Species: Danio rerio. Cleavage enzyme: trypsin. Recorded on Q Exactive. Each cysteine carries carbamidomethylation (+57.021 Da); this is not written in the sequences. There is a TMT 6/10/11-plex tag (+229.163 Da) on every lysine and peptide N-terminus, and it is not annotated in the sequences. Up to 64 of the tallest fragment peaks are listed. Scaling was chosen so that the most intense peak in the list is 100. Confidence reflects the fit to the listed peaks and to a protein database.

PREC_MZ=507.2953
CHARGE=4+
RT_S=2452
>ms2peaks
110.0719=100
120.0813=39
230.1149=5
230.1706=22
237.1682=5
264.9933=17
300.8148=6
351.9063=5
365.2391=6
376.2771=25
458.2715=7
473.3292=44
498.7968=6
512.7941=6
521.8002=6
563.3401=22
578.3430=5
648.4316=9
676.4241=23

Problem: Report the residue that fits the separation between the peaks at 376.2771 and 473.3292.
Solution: Observed difference: 97.0521. Matching residue: proline (P). Residue mass: 97.0528.

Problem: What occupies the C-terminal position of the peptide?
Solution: Lysine, K.

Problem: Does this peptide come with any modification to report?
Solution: Negative.

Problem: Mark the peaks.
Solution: y1 +K (376.28), y2 +P (473.33), y2(2+) (237.17), b3 +YLG (563.34), b4 +L (676.42), b7(2+) +HTQ (521.80), b8(2+) +L (578.34), b7-H2O(2+) (512.79), a1 (365.24), a4 (648.43), internal-TQ (230.11), immonium H (110.07), immonium F (120.08), cleaved tag (230.17)

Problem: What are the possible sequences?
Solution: YLGLHTQLHFNPK (confidence 99%)